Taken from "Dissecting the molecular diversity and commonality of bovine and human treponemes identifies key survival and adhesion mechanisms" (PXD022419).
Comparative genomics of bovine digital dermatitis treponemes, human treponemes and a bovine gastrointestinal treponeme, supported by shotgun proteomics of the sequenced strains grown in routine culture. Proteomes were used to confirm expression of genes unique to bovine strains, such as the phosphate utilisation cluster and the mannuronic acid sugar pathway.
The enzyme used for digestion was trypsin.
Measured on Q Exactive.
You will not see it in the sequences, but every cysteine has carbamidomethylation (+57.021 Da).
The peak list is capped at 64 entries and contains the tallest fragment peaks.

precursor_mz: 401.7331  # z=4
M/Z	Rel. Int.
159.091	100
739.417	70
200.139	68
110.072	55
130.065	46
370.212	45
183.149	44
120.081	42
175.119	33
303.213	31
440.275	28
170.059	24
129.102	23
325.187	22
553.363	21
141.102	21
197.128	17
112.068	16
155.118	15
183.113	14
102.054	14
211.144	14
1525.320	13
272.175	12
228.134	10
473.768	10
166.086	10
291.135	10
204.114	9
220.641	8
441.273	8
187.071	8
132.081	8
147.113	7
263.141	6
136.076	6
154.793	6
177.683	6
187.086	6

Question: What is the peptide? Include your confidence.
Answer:
#1 NLPLWQIGEIHKR - 0.99

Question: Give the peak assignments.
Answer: 102.054 imm. E, 110.072 imm. H, 159.091 imm. W, 175.119 y1, 183.149 internal LP-CO, 187.071 internal GE, 200.139 a2, 211.144 internal LP, 220.641 y3++, 228.134 b2, 303.213 y2, 325.187 b3, 370.212 y6++, 440.275 y3, 553.363 y4, 739.417 y6

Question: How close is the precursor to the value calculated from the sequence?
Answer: Theoretical m/z = 401.7321, thus error = +2.4 ppm.